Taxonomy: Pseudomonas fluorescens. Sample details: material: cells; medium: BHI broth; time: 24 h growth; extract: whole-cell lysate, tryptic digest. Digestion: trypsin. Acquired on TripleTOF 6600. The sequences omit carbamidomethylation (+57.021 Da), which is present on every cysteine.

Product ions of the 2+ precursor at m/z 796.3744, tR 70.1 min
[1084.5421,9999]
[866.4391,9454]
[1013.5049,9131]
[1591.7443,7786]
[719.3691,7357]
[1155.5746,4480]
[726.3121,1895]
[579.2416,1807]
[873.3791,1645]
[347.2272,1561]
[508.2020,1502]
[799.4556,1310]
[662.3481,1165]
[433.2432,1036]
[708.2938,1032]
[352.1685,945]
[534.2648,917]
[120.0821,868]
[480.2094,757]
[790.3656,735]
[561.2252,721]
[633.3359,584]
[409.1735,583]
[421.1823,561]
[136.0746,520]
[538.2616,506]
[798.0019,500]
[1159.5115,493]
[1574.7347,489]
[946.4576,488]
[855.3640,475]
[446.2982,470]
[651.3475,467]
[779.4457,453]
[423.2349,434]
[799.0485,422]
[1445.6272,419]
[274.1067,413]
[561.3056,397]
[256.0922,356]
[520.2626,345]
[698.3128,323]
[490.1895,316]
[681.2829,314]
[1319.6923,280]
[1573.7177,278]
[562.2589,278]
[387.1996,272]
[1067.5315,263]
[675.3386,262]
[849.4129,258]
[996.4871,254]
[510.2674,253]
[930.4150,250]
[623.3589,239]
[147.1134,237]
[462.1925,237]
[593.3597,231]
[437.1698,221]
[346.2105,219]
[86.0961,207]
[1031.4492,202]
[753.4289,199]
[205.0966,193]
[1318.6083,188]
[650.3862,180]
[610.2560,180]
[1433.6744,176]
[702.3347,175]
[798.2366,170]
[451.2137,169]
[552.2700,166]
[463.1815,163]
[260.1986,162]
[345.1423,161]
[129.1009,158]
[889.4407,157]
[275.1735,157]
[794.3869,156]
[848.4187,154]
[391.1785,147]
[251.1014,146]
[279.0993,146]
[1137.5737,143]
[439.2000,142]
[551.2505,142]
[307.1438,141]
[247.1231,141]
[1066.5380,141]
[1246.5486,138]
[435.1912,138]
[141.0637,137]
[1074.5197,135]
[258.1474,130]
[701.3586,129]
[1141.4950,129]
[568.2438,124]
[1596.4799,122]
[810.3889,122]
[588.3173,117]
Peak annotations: y1 147.1134 | y2 275.1735 | y3 346.2105 | y4 433.2432 | y5 561.3056 | y6 662.3481 | y7 719.3691 | y8 866.4391 | y9 1013.5049 | y10 1084.5421 | y11 1155.5746 | y13 1433.6744 | b3 274.1067 | b4 437.1698 | b5 508.2020 | b6 579.2416 | b7 726.3121 | b8 873.3791 | b9 930.4150 | b10 1031.4492 | b11 1159.5115 | b12 1246.5486 | b14 1445.6272 | y1-18 129.1009 | y2-17 258.1474 | y7-18 701.3586 | y7-17 702.3347 | y8-18 848.4187 | y8-17 849.4129 | y9-17 996.4871 | y10-18 1066.5380 | y10-17 1067.5315 | y10-17^2 534.2648 | y11-18 1137.5737 | b2-18 141.0637 | b3-18 256.0922 | b5-18 490.1895 | b6-18 561.2252 | b7-18 708.2938 | b8-18 855.3640 | b11-18 1141.4950 | a4 409.1735 | a5 480.2094 | a6 551.2505 | a7 698.3128 | prec 1591.7443 | FG internal 205.0966 | DY-28 internal 251.1014 | DY internal 279.0993 | FFG internal 352.1685 | Imm-F 120.0821 | Imm-Y 136.0746
Call: GTDYAAFFGTQSAQK [99%]
Modifications: none
Error: +1.8 ppm
Share of listed intensity explained: 82%